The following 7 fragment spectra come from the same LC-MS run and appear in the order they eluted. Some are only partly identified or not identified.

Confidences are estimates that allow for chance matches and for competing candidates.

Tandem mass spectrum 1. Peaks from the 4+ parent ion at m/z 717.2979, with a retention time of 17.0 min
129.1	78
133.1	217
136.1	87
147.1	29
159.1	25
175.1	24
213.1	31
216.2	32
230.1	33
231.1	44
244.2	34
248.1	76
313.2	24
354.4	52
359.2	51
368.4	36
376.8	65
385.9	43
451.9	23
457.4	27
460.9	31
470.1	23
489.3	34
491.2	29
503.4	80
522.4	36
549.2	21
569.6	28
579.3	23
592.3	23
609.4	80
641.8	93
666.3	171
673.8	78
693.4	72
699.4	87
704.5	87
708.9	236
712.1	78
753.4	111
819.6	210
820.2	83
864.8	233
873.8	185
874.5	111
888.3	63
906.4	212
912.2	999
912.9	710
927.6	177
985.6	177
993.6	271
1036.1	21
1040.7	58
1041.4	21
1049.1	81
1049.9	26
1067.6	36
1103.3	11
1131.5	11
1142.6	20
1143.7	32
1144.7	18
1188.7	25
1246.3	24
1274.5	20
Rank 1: unidentified

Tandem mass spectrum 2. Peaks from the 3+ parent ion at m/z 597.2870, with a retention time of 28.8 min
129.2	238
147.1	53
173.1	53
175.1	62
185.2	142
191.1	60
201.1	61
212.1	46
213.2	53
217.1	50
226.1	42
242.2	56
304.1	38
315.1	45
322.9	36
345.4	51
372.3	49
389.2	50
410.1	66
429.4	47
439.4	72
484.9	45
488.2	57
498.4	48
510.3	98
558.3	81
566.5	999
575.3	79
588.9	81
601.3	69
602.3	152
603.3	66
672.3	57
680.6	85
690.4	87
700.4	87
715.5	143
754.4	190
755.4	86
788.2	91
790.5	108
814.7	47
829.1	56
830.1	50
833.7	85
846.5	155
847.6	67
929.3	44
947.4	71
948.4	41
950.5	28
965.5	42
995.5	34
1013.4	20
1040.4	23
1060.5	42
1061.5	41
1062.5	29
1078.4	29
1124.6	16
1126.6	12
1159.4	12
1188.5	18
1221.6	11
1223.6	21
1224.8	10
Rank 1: unassigned

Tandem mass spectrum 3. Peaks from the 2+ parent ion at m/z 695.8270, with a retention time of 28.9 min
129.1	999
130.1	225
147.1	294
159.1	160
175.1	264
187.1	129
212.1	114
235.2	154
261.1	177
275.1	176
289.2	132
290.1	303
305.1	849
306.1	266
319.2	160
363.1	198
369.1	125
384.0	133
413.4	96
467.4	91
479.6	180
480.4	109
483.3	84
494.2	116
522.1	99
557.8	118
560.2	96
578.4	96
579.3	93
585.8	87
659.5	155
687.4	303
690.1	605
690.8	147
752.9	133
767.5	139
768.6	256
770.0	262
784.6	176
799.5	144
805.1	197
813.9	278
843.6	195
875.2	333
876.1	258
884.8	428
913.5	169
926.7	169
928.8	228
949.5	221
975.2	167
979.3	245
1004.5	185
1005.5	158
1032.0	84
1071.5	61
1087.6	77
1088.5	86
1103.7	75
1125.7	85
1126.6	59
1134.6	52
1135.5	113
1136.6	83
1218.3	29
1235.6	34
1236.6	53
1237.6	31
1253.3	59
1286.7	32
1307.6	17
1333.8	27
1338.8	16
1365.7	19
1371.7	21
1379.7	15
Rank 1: no confident match

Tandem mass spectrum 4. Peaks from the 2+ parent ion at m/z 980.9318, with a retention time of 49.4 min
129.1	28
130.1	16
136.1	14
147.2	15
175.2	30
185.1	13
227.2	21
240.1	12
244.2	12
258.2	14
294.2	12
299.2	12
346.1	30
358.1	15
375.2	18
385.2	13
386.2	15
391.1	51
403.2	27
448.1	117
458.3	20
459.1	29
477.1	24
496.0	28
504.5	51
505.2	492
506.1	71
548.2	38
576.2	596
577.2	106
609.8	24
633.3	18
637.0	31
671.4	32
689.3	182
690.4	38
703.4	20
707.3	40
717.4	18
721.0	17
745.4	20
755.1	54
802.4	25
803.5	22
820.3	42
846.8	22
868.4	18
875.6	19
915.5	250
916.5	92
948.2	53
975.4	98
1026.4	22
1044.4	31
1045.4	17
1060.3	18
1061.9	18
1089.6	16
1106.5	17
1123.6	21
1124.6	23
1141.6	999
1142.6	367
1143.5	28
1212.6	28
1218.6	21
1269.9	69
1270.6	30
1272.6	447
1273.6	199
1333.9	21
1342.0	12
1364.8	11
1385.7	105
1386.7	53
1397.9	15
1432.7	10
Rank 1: unassigned

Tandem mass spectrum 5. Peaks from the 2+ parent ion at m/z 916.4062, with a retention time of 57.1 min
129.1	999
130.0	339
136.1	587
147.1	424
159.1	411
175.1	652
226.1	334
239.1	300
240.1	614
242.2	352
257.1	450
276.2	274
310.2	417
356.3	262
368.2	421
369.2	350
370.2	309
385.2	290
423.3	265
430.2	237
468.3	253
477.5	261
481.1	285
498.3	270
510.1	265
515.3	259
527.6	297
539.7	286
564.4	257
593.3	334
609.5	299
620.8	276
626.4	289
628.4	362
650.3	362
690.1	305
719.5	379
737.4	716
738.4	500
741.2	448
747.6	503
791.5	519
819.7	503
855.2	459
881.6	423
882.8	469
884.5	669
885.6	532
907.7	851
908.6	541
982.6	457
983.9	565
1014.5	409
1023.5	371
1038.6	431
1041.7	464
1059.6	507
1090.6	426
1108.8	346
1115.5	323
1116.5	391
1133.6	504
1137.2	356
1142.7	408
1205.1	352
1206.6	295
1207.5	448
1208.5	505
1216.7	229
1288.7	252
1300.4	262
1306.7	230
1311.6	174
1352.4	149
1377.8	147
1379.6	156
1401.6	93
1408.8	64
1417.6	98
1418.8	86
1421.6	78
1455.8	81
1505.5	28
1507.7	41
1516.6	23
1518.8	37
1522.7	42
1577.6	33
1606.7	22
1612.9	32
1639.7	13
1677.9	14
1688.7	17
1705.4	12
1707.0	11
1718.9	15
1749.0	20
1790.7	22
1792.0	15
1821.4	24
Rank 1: unknown

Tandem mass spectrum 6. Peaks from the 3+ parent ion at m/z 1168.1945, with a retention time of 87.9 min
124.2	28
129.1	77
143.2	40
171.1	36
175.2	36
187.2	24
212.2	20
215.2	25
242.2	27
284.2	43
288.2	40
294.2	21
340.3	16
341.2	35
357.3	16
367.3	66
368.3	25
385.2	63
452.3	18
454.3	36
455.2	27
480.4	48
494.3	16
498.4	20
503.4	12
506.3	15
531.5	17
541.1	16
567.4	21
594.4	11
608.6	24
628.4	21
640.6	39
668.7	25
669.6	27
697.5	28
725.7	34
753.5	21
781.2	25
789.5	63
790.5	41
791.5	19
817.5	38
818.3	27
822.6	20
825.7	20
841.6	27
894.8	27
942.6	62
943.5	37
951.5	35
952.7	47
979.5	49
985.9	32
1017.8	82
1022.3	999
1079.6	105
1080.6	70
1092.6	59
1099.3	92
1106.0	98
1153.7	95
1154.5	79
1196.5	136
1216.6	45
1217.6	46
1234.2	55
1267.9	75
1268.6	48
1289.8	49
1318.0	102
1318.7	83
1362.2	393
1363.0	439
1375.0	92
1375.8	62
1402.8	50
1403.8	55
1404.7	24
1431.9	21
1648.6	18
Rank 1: unidentified

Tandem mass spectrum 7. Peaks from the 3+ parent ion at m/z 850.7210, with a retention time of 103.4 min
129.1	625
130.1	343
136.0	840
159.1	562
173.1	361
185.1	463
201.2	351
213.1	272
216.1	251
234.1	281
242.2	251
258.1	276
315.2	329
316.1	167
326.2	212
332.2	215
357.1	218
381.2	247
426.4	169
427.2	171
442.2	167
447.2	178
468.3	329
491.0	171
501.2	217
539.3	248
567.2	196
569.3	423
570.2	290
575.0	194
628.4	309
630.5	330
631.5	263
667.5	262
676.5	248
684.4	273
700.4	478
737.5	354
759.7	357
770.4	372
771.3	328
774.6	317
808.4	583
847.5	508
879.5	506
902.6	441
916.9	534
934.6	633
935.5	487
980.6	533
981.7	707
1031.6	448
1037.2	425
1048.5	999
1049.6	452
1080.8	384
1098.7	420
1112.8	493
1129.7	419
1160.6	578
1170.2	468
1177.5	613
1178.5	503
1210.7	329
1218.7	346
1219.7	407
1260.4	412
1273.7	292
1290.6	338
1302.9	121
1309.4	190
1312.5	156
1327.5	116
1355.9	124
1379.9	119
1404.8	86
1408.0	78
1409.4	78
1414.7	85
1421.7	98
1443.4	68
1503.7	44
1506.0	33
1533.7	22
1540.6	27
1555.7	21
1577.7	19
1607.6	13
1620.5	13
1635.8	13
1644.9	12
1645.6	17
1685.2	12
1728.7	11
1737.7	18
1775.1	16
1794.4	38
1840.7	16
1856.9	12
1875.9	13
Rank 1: no peptide assigned

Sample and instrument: Source species: Mus musculus. The study examines the order of chromatin and transcription changes during X chromosome loss of activity, induced by doxycycline-driven Xist expression in female mouse embryonic stem cells. To find HDAC3 interaction partners, anti-FLAG immunoprecipitations from endogenously 3xFLAG-tagged HDAC3 cells were compared with untagged parental cells by label-free mass spectrometry, in five replicates each. The sample: strain: TX1072 female embryonic stem cell line or derived clone; material: embryonic stem cell nuclear extract; extract: anti-FLAG immunoprecipitation, on-bead digest. Protease: trypsin. Spectra from Orbitrap Fusion, fragmentation method HCD. The fragment scans are low resolution (about ±0.5 m/z).